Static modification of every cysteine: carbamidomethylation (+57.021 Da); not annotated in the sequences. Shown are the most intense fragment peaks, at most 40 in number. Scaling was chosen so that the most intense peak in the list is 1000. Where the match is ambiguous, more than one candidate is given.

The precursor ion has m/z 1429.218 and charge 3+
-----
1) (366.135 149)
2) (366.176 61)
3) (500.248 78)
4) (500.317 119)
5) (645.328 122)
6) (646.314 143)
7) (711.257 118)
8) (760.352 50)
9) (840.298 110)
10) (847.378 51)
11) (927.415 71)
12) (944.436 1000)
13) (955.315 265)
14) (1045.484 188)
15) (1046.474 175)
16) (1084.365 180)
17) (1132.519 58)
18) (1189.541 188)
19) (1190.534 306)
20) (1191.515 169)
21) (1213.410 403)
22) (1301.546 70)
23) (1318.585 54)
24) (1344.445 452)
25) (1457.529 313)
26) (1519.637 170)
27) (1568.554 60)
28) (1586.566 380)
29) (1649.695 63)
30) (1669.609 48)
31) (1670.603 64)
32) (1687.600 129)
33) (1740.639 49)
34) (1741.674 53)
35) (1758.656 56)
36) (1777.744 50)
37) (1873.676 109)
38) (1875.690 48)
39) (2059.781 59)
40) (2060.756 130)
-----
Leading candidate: DLHDDDEDEEMLETADGESM[Oxidation]NTEESNQ[Deamidated]GSTPSDQQQNK [0.80]; DLHDDDEDEEMLETADGESM[Oxidation]NTEESN[Deamidated]QGSTPSDQQQNK [0.15]
From protein: Protein phosphatase 1 regulatory inhibitor subunit 2 (PPP1R2, F6T1H7) | Observed mass: 4284.632 Da
Peak labels for the first candidate: {"645.328": "y5", "760.352": "y6", "847.378": "y7", "944.436": "y8", "1045.484": "y9", "1132.519": "y10", "1189.541": "y11", "1318.585": "y12", "1519.637": "y14", "1777.744": "y16", "366.176": "b3", "711.257": "b6", "840.298": "b7", "955.315": "b8", "1084.365": "b9", "1213.410": "b10", "1344.445": "b11", "1457.529": "b12", "1586.566": "b13", "1687.600": "b14", "1758.656": "b15", "1873.676": "b16", "2059.781": "b18", "500.248": "y4-NH3", "927.415": "y8-NH3", "1301.546": "y12-NH3", "1568.554": "b13-H2O", "1669.609": "b14-H2O", "1740.639": "b15-H2O", "1670.603": "b14-H2O M+1"}

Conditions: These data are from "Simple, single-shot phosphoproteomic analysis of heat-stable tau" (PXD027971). Organisms in this study: Macaca mulatta and Rattus norvegicus. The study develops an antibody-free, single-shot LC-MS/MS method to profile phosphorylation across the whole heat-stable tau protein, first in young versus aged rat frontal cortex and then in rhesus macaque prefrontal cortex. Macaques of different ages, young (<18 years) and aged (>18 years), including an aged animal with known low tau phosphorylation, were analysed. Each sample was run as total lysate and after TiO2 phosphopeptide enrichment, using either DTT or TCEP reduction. Conditions of this sample: material: dorsolateral prefrontal cortex; time: 19.5 years of age; age group: aged, low tau phosphorylation; extract: heat-stable fraction, TiO2 phosphopeptide enrichment. Proteolysis: trypsin. Spectra were acquired on Q Exactive.